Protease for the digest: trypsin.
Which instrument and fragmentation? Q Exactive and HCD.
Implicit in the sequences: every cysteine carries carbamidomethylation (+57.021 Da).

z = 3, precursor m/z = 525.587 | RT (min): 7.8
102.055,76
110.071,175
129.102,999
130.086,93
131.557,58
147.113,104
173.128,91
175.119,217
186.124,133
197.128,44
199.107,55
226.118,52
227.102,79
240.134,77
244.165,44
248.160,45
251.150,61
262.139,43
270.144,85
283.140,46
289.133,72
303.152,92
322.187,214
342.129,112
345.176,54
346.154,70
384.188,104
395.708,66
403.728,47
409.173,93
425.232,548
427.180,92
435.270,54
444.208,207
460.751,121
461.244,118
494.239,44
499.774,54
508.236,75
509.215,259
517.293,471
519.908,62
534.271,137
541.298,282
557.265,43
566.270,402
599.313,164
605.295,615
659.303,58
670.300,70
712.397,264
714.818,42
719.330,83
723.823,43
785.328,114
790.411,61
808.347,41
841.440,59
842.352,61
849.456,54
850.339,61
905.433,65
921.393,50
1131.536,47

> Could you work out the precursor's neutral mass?
Neutral mass = 3 × (m/z − 1.00728) = 1573.739 Da.

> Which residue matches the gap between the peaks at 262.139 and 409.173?
Observed difference: 147.034. Matching residue: methionine (M) with oxidation. Residue mass: 147.035.

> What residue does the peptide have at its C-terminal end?
K, lysine.

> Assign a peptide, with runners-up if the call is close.
KEADPEDGKPVM[Oxidation]DK
ID confidence: fairly high, 90%
Not ruled out: none in contention

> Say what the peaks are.
- 129.102: y1-H2O
- 605.295: y5
- 566.270: y10²⁺
- 541.298: y5-CH4SO
- 444.208: b4
- 534.271: y10-CH4SO²⁺
- 785.328: b7
- 342.129: DPE internal
- 147.113: y1
- 130.086: y1-NH3
- 409.173: y3
- 427.180: b4-NH3
- 303.152: y5²⁺
- 240.134: b2-H2O
- 102.055: immonium E
- 670.300: b6
- 395.708: y7²⁺
- 905.433: y8
- 519.908: prec-NH3³⁺
- 842.352: b8
- 790.411: y7
- 841.440: y8-CH4SO
- 659.303: y12²⁺
- 345.176: y3-CH4SO
- 1131.536: y10
- 723.823: y13²⁺
- 557.265: y10-H2O²⁺
- 262.139: y2
- 714.818: b13²⁺